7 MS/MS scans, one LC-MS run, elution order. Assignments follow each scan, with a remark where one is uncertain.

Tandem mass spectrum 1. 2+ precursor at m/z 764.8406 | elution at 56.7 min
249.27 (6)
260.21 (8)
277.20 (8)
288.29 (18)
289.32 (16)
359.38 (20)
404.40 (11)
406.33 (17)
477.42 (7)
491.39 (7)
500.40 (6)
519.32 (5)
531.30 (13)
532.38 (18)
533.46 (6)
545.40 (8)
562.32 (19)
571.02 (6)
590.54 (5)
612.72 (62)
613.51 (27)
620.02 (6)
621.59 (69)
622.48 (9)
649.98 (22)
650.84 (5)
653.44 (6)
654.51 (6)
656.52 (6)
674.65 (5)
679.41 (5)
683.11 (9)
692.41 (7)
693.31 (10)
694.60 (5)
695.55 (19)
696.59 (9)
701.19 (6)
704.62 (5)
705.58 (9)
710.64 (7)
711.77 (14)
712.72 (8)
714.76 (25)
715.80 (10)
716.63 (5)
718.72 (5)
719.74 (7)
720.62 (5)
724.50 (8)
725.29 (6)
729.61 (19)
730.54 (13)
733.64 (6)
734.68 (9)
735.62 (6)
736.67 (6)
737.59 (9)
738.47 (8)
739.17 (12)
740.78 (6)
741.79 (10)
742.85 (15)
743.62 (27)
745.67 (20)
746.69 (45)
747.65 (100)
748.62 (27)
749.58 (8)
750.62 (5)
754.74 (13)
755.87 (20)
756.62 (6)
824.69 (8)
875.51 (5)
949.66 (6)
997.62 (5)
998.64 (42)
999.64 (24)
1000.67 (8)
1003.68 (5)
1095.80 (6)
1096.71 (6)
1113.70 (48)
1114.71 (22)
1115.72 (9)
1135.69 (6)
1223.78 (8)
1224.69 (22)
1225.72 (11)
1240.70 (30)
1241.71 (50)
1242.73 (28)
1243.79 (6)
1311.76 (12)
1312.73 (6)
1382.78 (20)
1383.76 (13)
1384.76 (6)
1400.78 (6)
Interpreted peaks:
- 289.32: y3
- 404.40: y4
- 532.38: y5
- 695.55: y6
- 824.69: y7
- 998.64: y8
- 1113.70: y9
- 1241.71: y10
- 621.59: y10++
- 714.76: y11++
- 288.29: b2
- 531.30: b4
- 997.62: b7
- 1240.70: b9
- 1311.76: b10
- 1382.78: b11
- 1224.69: y10-NH3
- 260.21: a2
- 705.58: y11-H2O++ or b5
- 755.87: precursor-H2O++
- 533.46: y5 iso1
- 696.59: y6 iso1
- 999.64: y8 iso1
- 1114.71: y9 iso1
- 1225.72: y10-NH3 iso1
- 1242.73: y10 iso1
- 1312.73: b10 iso1
- 1383.76: b11 iso1
Matches:
1. TWQDC(+71.04)EYKDAAK (good)
Protein match: Kininogen-1 (KNG1, P01042)
Protein positions: 90-101

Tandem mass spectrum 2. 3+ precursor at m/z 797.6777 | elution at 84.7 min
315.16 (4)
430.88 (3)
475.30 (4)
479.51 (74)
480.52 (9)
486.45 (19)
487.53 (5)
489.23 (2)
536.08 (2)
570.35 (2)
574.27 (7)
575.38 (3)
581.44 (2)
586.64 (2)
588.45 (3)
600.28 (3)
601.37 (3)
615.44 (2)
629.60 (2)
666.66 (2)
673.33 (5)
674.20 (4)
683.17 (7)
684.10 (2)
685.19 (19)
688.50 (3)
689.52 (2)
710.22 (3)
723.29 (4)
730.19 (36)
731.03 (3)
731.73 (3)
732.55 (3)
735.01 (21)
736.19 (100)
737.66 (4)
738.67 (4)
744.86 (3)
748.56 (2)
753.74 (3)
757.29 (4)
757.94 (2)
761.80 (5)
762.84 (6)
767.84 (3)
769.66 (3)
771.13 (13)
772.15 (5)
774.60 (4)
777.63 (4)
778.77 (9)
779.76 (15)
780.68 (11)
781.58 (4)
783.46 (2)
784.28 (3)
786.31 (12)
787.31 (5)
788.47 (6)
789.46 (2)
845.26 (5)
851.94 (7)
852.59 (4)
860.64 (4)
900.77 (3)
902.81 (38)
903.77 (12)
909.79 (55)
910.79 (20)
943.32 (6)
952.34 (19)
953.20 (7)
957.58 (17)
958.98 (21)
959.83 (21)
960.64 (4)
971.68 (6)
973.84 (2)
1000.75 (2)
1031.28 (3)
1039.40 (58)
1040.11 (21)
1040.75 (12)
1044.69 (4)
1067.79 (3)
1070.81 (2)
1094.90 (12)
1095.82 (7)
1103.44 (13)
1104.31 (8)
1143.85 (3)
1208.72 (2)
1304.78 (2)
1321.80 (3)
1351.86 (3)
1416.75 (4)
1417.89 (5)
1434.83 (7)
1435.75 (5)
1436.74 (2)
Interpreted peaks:
- 600.28: y4
- 957.58: y7
- 479.51: y7++
- 902.81: y14++
- 952.34: y15++
- 1039.40: y16++
- 1103.44: y17++
- 778.77: y18+++
- 315.16: b3
- 489.23: b4
- 685.19: b6-H2O
- 779.76: y12-H2O++ or y12-NH3++
Matches:
1. GEQC(+71.04)VDIDEC(+57.02)TIPPYC(+57.02)HQR (good)
Protein match: EGF-containing fibulin-like extracellular matrix protein 1 (EFEMP1, Q12805)
Protein positions: 209-227

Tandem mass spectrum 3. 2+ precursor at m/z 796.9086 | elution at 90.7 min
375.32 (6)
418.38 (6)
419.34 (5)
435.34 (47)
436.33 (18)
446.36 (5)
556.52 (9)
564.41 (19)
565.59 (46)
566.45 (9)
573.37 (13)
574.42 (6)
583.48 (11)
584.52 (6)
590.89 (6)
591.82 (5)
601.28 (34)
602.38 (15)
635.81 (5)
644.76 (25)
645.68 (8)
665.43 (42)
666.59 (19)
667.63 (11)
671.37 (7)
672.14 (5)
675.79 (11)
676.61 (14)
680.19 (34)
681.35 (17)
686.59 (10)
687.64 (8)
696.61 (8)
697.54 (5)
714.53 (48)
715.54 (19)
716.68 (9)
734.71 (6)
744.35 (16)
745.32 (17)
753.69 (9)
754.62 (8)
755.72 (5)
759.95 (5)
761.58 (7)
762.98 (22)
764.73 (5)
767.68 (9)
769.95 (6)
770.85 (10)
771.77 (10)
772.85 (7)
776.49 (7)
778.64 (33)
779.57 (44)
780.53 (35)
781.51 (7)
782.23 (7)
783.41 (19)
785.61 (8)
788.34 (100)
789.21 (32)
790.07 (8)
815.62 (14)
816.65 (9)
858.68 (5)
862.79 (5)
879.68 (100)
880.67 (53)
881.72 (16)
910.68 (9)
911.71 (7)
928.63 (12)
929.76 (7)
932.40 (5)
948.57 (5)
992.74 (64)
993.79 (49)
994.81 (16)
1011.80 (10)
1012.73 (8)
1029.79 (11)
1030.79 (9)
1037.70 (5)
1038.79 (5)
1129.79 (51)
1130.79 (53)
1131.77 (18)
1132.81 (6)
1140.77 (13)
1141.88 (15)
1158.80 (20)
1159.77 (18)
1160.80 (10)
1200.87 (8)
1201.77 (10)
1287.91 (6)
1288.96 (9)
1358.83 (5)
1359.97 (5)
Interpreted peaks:
- 435.34: y3
- 564.41: y4
- 665.43: y5
- 778.64: y6
- 879.68: y7
- 992.74: y8
- 1129.79: y9
- 565.59: y9++
- 1200.87: y10
- 1287.91: y11
- 644.76: y11++
- 1358.83: y12
- 680.19: y12++
- 753.69: y13++
- 714.53: b7
- 815.62: b8
- 928.63: b9
- 1029.79: b10
- 1158.80: b11
- 418.38: y3-NH3
- 761.58: y6-NH3
- 375.32: b4-H2O
- 446.36: b5-H2O
- 583.48: b6-H2O
- 696.61: b7-H2O
- 910.68: b9-H2O
- 1011.80: b10-H2O
- 1140.77: b11-H2O
- 573.37: a6
- 601.28: b6 or y10++
- 788.34: precursor-H2O++
- 666.59: y5 iso1
- 715.54: b7 iso1
- 816.65: b8 iso1
- 880.67: y7 iso1
- 911.71: b9-H2O iso1
- 929.76: b9 iso1
- 993.79: y8 iso1
- 1030.79: b10 iso1
- 1159.77: b11 iso1
- 1359.97: y12 iso1
Matches:
1. SFASAHLTLTEPYR (firm)
Protein match: Adipocyte enhancer-binding protein 1 (AEBP1, Q8IUX7)
Protein positions: 818-831

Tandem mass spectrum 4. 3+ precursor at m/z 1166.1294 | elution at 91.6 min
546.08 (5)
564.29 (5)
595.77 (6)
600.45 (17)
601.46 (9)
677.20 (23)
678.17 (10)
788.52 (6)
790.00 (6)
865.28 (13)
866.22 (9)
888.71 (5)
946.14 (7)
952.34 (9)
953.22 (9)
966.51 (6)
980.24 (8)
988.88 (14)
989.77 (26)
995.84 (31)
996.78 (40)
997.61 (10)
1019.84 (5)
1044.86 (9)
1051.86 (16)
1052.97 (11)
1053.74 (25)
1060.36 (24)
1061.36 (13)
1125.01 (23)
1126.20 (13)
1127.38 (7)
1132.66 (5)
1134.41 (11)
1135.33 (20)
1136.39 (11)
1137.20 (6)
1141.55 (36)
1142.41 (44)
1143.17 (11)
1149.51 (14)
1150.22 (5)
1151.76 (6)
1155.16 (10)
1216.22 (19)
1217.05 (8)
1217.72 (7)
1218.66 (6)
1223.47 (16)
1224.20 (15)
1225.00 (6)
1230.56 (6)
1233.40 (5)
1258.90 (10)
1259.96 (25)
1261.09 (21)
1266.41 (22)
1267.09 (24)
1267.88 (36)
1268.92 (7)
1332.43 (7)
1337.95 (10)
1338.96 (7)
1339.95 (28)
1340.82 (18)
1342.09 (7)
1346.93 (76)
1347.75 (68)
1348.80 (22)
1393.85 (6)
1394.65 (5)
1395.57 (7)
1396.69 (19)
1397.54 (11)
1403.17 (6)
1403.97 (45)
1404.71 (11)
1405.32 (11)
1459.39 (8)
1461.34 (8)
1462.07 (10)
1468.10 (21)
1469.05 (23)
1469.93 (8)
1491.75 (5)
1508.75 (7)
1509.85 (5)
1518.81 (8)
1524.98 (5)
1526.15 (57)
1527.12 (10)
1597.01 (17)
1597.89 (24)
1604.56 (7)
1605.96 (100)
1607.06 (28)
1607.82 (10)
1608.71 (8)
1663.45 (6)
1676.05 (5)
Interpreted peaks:
- 600.45: y5
- 865.28: y14++
- 952.34: y15++
- 995.84: y16++
- 1266.41: y20++
- 1524.98: y24++
- 1604.56: y25++
- 564.29: b4
- 1216.22: b9
- 546.08: b4-H2O
- 601.46: y5 iso1
- 1217.05: b9 iso1
Matches:
1. C(+57.02)QC(+57.02)DELC(+57.02)SYYQSC(+71.04)C(+57.02)TDYTAEC(+57.02)KPQVTR (speculative)

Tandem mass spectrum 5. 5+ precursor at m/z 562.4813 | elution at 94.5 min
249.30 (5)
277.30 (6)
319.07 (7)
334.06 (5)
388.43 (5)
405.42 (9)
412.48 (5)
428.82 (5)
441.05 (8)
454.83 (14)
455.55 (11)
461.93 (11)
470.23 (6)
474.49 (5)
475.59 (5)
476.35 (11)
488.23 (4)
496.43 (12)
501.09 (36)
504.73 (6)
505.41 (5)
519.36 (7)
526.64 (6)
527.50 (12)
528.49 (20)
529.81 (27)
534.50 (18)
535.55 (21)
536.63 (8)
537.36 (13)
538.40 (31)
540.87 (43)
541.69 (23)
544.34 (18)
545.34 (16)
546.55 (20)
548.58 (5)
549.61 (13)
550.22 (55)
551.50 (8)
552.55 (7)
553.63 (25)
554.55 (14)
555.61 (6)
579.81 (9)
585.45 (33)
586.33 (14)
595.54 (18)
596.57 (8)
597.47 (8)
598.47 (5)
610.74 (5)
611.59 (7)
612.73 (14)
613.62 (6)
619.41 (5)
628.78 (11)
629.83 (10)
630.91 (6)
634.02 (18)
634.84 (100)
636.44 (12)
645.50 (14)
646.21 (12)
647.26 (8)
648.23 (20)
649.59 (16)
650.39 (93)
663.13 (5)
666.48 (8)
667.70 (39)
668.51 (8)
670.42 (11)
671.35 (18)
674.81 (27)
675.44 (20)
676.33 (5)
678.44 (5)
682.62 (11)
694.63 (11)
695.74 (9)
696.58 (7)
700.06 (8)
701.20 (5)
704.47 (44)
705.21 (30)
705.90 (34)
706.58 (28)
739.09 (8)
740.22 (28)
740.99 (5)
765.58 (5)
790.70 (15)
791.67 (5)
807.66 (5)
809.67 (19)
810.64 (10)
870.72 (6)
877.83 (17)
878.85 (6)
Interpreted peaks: none made
Matches: no confident match

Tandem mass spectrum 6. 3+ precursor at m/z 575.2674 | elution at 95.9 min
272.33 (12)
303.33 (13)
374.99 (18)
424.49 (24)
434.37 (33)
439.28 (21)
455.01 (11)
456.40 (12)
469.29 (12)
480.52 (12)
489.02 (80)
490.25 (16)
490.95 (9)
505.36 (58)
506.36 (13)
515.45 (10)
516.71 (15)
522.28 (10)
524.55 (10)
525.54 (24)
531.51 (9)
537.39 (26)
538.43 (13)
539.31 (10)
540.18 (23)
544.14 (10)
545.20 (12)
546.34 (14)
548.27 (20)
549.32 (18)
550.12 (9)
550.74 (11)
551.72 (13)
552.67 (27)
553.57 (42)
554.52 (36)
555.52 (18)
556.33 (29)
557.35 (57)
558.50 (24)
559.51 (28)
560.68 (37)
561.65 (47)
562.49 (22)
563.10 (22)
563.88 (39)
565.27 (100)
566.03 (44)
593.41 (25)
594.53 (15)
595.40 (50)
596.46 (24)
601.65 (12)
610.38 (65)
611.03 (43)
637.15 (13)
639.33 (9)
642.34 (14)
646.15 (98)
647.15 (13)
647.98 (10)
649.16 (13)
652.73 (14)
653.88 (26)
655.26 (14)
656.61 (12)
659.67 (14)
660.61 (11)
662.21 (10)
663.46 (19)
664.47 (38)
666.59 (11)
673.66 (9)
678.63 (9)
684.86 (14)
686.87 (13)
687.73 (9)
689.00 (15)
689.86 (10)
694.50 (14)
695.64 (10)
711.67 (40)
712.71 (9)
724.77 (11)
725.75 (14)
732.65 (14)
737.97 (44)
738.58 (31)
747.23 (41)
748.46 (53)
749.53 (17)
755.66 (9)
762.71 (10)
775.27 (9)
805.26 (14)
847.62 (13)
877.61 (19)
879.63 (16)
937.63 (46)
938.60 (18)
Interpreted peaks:
- 303.33: y3
- 434.37: y4
- 505.36: y5
- 748.46: y7
- 847.62: y8
- 424.49: y8++
- 565.27: y11++
- 805.26: y15++
- 595.40: b5
- 877.61: b8
- 489.02: b9++
- 610.38: b11++
- 646.15: b12++
- 711.67: b13++
- 747.23: b14++
- 439.28: b3 or b8++
- 506.36: y5 iso1
- 596.46: b5 iso1
Matches:
1. DWHGVPGQVD(+57.02)AAMAGR (fair)

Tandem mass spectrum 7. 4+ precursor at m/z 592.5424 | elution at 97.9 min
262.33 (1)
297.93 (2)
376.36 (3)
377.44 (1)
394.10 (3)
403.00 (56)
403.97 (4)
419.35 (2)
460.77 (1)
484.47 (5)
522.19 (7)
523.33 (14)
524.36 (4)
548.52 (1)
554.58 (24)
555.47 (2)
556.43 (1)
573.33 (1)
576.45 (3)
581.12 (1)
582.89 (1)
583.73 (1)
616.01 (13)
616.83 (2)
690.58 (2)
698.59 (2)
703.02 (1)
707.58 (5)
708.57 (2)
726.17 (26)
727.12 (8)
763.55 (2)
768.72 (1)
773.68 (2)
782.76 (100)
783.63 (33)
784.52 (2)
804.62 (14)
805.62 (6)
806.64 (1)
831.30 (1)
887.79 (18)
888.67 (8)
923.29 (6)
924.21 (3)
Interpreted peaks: none made
Matches: no peptide assigned

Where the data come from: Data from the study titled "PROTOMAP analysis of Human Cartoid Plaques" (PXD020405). Taxon: Homo sapiens. Proteins were cut into peptides with trypsin. The fragments were produced by CID. MS2 resolution: low (0.5 m/z tolerance).